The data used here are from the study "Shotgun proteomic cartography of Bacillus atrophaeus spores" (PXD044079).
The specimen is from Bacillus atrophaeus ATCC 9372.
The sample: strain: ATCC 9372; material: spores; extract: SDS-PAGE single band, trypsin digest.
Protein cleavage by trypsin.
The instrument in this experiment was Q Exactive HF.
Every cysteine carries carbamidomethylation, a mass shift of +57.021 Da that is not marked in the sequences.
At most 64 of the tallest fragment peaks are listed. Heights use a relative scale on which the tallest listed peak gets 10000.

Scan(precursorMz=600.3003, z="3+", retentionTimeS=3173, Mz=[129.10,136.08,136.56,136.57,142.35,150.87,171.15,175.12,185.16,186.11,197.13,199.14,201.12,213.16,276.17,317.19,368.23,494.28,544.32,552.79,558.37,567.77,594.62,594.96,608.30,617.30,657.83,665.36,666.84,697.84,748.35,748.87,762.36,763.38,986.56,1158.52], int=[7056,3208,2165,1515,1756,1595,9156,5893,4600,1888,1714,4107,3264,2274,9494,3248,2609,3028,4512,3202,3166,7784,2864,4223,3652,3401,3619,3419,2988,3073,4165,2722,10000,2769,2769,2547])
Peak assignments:
ion	m/z
imm. Y	136.08
y1+	175.12
y2+	276.17
b9++	567.77
prec-NH3+++	594.62
prec-NH3+++ isotope	594.96
y10++	657.83
y5+	665.36
b11++	697.84
b12++	762.36
Interpretation: NRVDRYQSDLFETR - probable, 90%
Mods: none
Molecular formula: C76H119N25O26
Precursor error: +1.8 ppm
Share of listed intensity explained: 38%
Protein match: Fatty acid beta-hydroxylating cytochrome P450 (BATR1942_19655, A0ABN3ZH56)
Location: 29-42
Protein's organism: Bacillus atrophaeus
Measured neutral mass: 1797.879 Da
Order not shown by the fragments: N1-D4, R5-D9, L10-F11